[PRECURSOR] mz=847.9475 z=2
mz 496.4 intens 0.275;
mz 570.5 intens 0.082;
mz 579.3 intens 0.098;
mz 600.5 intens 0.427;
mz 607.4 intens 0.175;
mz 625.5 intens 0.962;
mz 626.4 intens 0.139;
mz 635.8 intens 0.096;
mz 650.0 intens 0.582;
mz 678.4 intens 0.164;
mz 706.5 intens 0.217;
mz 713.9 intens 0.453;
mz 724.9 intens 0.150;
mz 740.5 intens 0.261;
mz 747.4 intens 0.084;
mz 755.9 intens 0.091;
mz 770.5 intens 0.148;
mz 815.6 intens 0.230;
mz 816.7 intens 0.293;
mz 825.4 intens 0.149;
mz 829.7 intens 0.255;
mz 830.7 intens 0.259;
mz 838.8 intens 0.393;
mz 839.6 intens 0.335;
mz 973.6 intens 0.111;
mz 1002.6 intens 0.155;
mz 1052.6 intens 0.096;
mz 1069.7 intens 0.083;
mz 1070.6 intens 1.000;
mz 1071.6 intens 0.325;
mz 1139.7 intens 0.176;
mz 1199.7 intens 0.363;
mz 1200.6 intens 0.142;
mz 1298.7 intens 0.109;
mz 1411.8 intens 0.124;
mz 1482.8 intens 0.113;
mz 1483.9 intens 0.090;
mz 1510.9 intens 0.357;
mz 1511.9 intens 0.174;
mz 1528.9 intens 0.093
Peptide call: VFYQHNR[Label:13C(6)15N(4)]DEVIVR[Label:13C(6)15N(4)], secure, 99%
Chemical formula: C63[13C]12H115N15[15N]8O21 | Monoisotopic mass: 1693.8803 Da | Precursor error: +0.1 ppm | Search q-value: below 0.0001 | Order not fixed by the main ion series: V1-F2, Y3-Q4, H5-R7
Peak assignments: y4 at 496.4, y5 at 625.5, y6 at 740.5, y9++ at 579.3, y11++ at 724.9, b8 at 1070.6, b9 at 1199.7, b9++ at 600.5, b10 at 1298.7, b10++ at 650.0, b11 at 1411.8, b11++ at 706.5, b12 at 1510.9, y5-H2O at 607.4, y8-H2O at 1002.6, y9-H2O at 1139.7, y9-H2O++ at 570.5, b8-H2O at 1052.6, a12 at 1482.8, precursor-H2O++ at 838.8, y5 iso1 at 626.4, b8 iso1 at 1071.6, b9 iso1 at 1200.6, b12 iso1 at 1511.9

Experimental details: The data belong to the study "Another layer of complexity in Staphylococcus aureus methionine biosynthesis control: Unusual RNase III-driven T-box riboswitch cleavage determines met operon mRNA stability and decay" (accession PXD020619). Species of origin: Staphylococcus aureus subsp. aureus str. Newman. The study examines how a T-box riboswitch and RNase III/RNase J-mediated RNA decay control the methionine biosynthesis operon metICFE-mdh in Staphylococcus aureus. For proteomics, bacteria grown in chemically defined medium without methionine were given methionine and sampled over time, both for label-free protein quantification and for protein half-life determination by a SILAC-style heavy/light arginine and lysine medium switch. Experimental condition: strain: Newman; material: cells; medium: chemically defined medium without methionine; treatment: methionine addition after methionine deprivation; dose: 10 mM methionine. Proteins were proteolysed with trypsin. The fragment scans are low resolution (about ±0.5 m/z).